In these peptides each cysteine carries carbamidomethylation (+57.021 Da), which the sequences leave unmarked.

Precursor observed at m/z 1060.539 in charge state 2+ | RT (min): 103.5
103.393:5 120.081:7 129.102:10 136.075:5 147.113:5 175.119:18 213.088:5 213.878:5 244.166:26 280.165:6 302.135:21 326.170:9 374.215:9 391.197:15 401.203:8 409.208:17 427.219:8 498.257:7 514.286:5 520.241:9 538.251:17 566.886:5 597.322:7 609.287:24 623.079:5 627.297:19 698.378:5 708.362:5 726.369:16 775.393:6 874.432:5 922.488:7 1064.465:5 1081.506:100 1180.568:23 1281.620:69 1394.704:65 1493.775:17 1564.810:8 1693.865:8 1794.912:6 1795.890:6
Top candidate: EPVTEAVITVPAYFNDAQR (confident, 99%)
PTMs: none
Chemical formula: C95H146N24O31
Monoisotopic mass: 2119.0586 Da
Backbone bonds with an ion: 10 of 18
Observed mass: 2119.063 Da
Termini: one end was not made by the enzyme
Annotated peaks:
y1+	175.119
y3+	374.215
y9+	1081.506
y10+	1180.568
y11+	1281.620
y12+	1394.704
y13+	1493.775
y14+	1564.810
y15+	1693.865
y16+	1794.912
b3+	326.170
b4+	427.219
b6+	627.297
b7+	726.369
b4-H2O+	409.208
b5-H2O+	538.251
b6-H2O+	609.287
b7-H2O+	708.362
b9-H2O+	922.488
int TEA	302.135
int VTEA	401.203
int PVTEA	498.257
int PVTEAV	597.322
immonium F	120.081
immonium Y	136.075

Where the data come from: The proteins underwent trypsin digestion. Acquisition instrument: Q Exactive HF.